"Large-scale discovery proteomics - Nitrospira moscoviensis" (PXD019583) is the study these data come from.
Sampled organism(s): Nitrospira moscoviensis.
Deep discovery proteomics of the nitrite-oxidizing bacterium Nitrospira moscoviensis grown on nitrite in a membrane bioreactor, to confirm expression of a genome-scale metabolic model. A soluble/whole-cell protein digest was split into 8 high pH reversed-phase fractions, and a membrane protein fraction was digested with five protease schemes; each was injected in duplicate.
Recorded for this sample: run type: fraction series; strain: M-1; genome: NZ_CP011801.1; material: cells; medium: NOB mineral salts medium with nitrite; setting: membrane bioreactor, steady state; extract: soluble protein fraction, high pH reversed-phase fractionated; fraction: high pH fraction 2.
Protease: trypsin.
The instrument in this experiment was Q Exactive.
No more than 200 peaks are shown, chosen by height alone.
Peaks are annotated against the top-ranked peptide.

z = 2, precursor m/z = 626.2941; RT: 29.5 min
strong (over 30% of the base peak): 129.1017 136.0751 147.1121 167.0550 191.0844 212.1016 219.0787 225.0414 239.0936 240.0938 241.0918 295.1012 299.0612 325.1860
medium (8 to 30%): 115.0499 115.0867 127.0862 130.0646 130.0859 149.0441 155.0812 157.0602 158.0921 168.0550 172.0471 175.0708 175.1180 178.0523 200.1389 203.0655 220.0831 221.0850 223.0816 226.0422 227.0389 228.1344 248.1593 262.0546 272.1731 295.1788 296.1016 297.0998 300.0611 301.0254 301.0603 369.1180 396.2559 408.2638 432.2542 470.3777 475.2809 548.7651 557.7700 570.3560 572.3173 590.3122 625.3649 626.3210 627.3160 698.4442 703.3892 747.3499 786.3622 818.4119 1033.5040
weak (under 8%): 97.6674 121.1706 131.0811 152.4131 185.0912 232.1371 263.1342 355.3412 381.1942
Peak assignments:
147.1121  y1
248.1593  y2
475.2809  y4
590.3122  y5
703.3892  y6
818.4119  y7
1033.5040  y10
219.0787  b2
129.1017  y1-H2O
130.0859  y1-NH3
155.0812  b2-CH4SO
212.1016  b3-CH4SO
191.0844  a2
220.0831  b2 M+1
Peptide call: M[Oxidation]AGGTDIDNITK, confident
Mods: oxidation on M1
Molecular formula: C50H86N14O21S
Calculated monoisotopic mass: 1250.5813 Da
Explained intensity: 29%
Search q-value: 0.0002
Protein's organism: Nitrospira moscoviensis
Precursor neutral mass: 1250.574 Da